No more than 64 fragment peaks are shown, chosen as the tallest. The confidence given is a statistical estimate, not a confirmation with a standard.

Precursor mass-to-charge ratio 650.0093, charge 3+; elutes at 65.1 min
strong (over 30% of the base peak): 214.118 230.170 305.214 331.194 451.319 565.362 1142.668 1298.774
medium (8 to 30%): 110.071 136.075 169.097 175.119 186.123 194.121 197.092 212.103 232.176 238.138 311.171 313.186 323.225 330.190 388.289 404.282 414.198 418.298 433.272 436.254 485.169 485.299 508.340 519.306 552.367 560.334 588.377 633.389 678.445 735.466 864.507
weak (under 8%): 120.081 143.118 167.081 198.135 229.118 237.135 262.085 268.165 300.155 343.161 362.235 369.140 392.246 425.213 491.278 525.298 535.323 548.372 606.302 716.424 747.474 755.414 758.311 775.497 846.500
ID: VNVEAPNVNM(ox)EGLGGK(tmtpro)
Estimated probability: 70%
Close rivals: VNVEAP(ox)NVNMEGLGGK(tmtpro) - 30%
Localization is not certain.
Species: Mus musculus
Fragment annotation (best match): a2 at 186.12; b2-NH3 at 197.09; b2 at 214.12; internal VEA at 300.16; whole tag at 305.21; internal PNV at 311.17; b3 at 313.19; internal NVE at 343.16; internal NVEA at 414.20; internal PNVN at 425.21; y1 at 451.32; y2 at 508.34; y3 at 565.36; y4 at 678.45; y5 at 735.47; y6-H2O at 846.50; y6 at 864.51

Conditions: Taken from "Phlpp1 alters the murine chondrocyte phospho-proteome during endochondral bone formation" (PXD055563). Sample: Mus musculus. Sample details: material: chondrocytes; extract: total protein (unenriched); fraction: 03. Digest: trypsin. Spectra were acquired on Orbitrap Fusion Lumos.